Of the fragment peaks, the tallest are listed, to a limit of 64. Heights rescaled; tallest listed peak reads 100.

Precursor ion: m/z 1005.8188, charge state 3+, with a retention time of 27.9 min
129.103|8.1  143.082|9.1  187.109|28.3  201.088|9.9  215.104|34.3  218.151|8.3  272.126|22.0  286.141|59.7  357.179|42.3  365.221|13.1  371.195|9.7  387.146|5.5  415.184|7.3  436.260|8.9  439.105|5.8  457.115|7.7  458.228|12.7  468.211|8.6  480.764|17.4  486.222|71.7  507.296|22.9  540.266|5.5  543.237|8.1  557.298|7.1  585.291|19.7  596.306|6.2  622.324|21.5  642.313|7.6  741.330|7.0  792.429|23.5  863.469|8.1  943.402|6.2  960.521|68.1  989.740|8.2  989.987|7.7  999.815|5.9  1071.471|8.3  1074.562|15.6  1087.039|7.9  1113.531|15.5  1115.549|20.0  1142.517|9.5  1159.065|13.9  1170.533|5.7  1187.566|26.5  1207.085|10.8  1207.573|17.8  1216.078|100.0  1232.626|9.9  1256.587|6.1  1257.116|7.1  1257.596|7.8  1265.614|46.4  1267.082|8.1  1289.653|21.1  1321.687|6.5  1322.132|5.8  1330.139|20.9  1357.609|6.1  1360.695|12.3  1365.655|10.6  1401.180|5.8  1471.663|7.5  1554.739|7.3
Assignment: DVAAEVGGSGGGRPDMAQAGGTNPAGIDAAFAK (0.99)
Modifications: none
Formula: C125H199N39O46S
Matched intensity: 85%
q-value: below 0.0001
Peak assignments: y1-H2O = 129.103; AA internal = 143.082; a2 = 187.109; AE internal = 201.088; b2 = 215.104; y2 = 218.151; AAE internal = 272.126; b3 = 286.141; b4 = 357.179; y3 = 365.221; VAAE internal = 371.195; y4 = 436.260; a5 = 458.228; b5-H2O = 468.211; y10++ = 480.764; b5 = 486.222; y5 = 507.296; a6 = 557.298; b6 = 585.291; y6 = 622.324; b7 = 642.313; y8 = 792.429; y9 = 863.469; y10 = 960.521; p-H2O+++ = 999.815; y11 = 1074.562; y23++ = 1087.039; b13 = 1113.531; y24++ = 1115.549; y25++ = 1159.065; y26++ = 1187.566; y27-H2O++ = 1207.085; y27-NH3++ = 1207.573; y27++ = 1216.078; y13 = 1232.626; y28++ = 1265.614; y14 = 1289.653; y29++ = 1330.139; y15 = 1360.695; y30++ = 1365.655; y31++ = 1401.180

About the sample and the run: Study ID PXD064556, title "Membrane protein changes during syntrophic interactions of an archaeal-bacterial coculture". Species listed for the study: Nitratidesulfovibrio vulgaris str. Hildenborough and Methanococcus maripaludis S2. Proteins were cut into peptides with trypsin. Spectra were acquired by HCD fragmentation; the instrument was Orbitrap Exploris 480.